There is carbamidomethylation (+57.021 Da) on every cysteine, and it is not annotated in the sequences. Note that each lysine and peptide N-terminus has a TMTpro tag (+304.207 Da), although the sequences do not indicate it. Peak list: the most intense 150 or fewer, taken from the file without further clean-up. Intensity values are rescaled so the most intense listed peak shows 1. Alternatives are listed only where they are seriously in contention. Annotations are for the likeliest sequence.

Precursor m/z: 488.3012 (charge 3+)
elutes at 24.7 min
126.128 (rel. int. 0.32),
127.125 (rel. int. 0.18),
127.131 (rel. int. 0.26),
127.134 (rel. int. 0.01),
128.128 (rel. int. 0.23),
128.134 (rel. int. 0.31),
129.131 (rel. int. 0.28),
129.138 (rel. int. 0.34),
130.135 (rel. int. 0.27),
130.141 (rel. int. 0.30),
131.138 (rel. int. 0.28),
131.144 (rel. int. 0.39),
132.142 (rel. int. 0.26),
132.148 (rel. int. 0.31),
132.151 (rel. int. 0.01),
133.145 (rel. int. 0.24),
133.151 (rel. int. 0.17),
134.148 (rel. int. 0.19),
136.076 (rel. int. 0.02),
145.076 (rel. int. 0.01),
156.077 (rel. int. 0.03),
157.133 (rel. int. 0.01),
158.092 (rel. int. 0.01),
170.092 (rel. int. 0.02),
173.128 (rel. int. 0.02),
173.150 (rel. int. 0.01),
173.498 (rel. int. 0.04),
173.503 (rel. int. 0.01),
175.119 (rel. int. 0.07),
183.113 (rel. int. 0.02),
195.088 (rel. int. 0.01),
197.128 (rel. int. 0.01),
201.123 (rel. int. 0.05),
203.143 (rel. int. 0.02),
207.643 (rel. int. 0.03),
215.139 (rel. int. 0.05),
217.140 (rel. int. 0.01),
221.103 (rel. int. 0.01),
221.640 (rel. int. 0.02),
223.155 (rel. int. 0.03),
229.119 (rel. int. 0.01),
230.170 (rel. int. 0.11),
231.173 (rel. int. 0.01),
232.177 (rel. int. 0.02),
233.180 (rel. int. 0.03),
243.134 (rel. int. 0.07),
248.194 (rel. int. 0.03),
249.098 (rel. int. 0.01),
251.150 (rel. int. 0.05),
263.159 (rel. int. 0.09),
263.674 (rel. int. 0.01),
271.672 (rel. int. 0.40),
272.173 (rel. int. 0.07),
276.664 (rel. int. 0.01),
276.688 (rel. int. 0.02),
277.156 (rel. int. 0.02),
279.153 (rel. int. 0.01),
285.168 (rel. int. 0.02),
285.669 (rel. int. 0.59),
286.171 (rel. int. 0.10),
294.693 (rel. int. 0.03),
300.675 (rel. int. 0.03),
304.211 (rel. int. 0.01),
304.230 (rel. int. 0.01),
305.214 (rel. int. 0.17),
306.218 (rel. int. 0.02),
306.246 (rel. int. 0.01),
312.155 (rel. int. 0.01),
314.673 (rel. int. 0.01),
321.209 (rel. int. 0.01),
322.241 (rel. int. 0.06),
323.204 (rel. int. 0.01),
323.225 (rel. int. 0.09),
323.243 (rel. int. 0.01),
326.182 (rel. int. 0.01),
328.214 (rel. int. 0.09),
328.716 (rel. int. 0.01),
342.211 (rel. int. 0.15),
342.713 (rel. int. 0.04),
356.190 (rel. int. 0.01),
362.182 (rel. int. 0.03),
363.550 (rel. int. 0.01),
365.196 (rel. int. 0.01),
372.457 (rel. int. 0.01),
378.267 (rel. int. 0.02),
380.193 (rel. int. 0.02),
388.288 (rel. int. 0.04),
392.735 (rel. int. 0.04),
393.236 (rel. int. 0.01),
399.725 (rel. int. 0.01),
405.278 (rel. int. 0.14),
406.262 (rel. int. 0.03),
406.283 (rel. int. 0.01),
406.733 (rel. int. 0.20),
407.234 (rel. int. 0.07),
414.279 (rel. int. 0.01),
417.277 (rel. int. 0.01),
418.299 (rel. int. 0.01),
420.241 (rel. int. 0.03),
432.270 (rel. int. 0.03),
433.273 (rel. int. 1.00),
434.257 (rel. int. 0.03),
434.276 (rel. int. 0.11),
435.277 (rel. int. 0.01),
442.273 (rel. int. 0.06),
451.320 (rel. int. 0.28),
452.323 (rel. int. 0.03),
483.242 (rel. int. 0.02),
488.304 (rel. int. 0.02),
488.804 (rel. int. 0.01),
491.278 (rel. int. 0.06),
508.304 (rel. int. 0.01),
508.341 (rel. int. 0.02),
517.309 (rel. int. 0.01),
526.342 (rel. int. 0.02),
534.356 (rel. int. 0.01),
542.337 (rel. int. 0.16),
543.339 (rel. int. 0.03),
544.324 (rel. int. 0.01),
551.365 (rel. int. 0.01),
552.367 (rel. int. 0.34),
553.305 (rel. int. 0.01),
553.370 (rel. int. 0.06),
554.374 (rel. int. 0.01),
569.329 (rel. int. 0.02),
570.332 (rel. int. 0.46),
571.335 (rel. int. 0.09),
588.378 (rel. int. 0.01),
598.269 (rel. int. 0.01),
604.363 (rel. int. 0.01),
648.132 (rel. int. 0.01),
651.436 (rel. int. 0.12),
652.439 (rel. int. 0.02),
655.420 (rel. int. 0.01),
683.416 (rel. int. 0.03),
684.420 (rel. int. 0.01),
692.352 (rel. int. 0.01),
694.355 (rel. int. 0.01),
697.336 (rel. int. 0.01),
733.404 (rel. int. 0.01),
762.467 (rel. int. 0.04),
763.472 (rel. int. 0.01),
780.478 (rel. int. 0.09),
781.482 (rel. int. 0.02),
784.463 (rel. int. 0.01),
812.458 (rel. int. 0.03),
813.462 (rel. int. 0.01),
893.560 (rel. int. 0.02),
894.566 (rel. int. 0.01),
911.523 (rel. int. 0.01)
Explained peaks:
ion	m/z
y1 +K	451.320
y2 +T	552.367
y2 2+	276.688
y3 +V	651.436
y4 +E	780.478
y5 +L	893.560
b1 +Q	433.273
b2 +H	570.332
b2 2+	285.669
b3 +L	683.416
b3 2+	342.211
b4 +E	812.458
b4 2+	406.733
b5 +V	911.523
y2-H2O	534.356
y4-H2O	762.467
b2-NH3	553.305
b2-H2O 2+	276.664
b2-NH3 2+	277.156
a1	405.278
a2	542.337
a3	655.420
a4	784.463
VT-CO internal	173.128
VT-H2O internal	183.113
VT internal	201.123
LE-CO internal	215.139
HL-CO internal	223.155
EV internal	229.119
LE internal	243.134
HL internal	251.150
HLE-H2O internal	362.182
HLE internal	380.193
cleaved tag	305.214
tag reporter	126.128
tag reporter	127.125
tag reporter	127.131
tag reporter	127.134
tag reporter	128.128
tag reporter	128.134
tag reporter	129.131
tag reporter	129.138
tag reporter	130.135
tag reporter	130.141
tag reporter	131.138
tag reporter	131.144
tag reporter	132.142
tag reporter	132.148
tag reporter	132.151
tag reporter	133.145
tag reporter	133.151
tag reporter	134.148
b2 2+ isotope	286.171
cleaved tag isotope	306.218
b3 2+ isotope	342.713
a1 isotope	406.283
b4 2+ isotope	407.234
b1 isotope	434.276
b1 2nd isotope	435.277
y1 isotope	452.323
a2 isotope	543.339
y2 isotope	553.370
y2 2nd isotope	554.374
b2 isotope	571.335
y3 isotope	652.439
b3 isotope	684.420
y4-H2O isotope	763.472
y4 isotope	781.482
b4 isotope	813.462
y5 isotope	894.566
Peptide call: QHLEVTK (confidence 0.98)
Formula: C53[13C]14H113N13[15N]4O18
Theoretical neutral mass: 1461.8801 Da
Error: +1.2 ppm
Source protein: RUN and FYVE domain containing 2 (Rufy2, A0A0G2K4D6)
Taxon: Rattus norvegicus
Order not fixed by the main ion series: none

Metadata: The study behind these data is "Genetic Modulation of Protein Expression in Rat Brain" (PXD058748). The sample under study is from Rattus norvegicus. The sample: material: whole brain. Digested with trypsin. These are HCD spectra acquired on Orbitrap Fusion.